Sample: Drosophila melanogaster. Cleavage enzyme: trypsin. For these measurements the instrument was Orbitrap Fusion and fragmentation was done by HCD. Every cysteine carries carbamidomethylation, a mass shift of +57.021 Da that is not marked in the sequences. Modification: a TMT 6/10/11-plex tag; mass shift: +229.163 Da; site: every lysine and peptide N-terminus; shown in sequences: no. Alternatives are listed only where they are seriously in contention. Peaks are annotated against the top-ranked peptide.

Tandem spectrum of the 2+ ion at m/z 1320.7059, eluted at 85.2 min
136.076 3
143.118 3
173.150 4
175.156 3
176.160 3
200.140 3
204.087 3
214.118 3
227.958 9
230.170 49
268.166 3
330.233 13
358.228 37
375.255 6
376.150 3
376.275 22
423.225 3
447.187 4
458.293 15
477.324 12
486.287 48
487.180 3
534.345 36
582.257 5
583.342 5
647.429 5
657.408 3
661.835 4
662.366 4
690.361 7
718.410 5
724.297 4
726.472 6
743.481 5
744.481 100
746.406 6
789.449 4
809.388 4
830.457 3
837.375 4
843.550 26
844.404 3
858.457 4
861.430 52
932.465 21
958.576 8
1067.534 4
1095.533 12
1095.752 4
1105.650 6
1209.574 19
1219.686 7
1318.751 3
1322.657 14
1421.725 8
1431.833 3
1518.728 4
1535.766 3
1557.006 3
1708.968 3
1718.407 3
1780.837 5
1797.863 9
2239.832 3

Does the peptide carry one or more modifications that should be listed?
Nope.

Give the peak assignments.
136.08 (imm. Y), 214.12 (int(VN)), 230.17 (intact tag), 268.17 (int(PIG)), 330.23 (a1), 358.23 (b1), 376.15 (int(PYD)), 376.28 (y1), 447.19 (int(PYDA)), 458.29 (a2), 477.32 (y2), 486.29 (b2), 534.35 (y3), 583.34 (b3), 647.43 (y4), 718.41 (a4), 724.30 (int(PYDAYN)), 726.47 (y5-H2O), 744.48 (y5), 746.41 (b4), 843.55 (y6), 844.40 (b5-NH3), 861.43 (b5), 932.47 (b6), 958.58 (y7), 1067.53 (a7), 1095.53 (b7), 1105.65 (y8), 1209.57 (b8), 1219.69 (y9), 1318.75 (y10), 1322.66 (b9), 1421.73 (b10), 1431.83 (y11), 1535.77 (b11), 1780.84 (b13-NH3), 1797.86 (b13)

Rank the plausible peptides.
QQPYDAYNLVNFDVPIGTK
Confidence in the match: secure

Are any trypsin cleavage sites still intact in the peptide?
None were missed.

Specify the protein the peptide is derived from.
Complex I-49kD (ND-49, Q9V4E0), residues 310 to 328.